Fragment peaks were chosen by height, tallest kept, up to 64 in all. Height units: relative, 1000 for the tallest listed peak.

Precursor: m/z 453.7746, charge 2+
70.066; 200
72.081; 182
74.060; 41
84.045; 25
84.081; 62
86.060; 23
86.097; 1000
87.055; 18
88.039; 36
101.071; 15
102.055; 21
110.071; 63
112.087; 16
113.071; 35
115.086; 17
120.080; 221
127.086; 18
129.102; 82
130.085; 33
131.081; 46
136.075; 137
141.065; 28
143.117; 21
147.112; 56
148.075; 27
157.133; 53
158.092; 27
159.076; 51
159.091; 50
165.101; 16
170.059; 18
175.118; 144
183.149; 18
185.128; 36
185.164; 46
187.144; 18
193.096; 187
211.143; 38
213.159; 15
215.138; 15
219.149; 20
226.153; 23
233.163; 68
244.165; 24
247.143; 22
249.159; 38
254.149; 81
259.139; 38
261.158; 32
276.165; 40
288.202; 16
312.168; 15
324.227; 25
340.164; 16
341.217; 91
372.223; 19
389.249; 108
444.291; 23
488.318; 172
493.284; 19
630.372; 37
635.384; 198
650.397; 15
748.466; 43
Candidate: GTLFVLTR
Match confidence: confident
PTMs: none
Monoisotopic mass: 905.5335 Da
Precursor error: +1.3 ppm
From protein: Plastid lipid-associated protein/fibrillin conserved domain-containing protein (PTTT1_LOCUS22354, A0A8J9S633)
Precursor neutral mass: 905.535 Da
Order not shown by the fragments: G1-T2
Ion assignments:
mz,ion
72.08,imm V
74.06,imm T
86.10,imm L/I
112.09,imm R-17
120.08,imm F
131.08,a2
141.07,b2-18
158.09,y1-17
159.08,b2
175.12,y1
185.16,int VL-28
187.14,int TL-28
213.16,int VL
215.14,int TL
219.15,int FV-28
233.16,int LF-28
244.17,a3
247.14,int FV
254.15,b3-18
259.14,y2-17
261.16,int LF
276.17,y2
372.22,y3-17
389.25,y3
488.32,y4
635.38,y5
748.47,y6

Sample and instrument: Taxon: Phaeodactylum tricornutum. Experimental condition: material: cells. Cleaved with trypsin. Instrument: Q Exactive Plus.